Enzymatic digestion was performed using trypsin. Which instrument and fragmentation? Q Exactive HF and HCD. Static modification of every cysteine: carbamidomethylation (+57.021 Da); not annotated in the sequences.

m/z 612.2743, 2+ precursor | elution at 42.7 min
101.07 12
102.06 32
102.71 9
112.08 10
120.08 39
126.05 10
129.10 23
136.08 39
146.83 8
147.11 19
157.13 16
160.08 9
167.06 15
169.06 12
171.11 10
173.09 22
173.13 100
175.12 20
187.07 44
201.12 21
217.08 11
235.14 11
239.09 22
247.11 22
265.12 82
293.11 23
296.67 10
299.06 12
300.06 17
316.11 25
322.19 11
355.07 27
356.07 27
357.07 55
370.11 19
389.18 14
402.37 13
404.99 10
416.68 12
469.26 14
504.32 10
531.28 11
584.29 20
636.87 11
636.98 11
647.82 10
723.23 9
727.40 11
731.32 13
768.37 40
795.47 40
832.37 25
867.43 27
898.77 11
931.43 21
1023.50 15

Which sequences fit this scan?
EYVTM(ox)DFFR, probability 99%

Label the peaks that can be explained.
265.12 → a2
768.37 → y6-64
120.08 → imm. F
136.08 → imm. Y
102.06 → a1
867.43 → y7-64
832.37 → y6
293.11 → b2
931.43 → y7
175.12 → y1
584.29 → y4
469.26 → y3
731.32 → y5
416.68 → y6^2
322.19 → y2

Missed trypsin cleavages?
No missed sites.

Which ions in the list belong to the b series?
b2.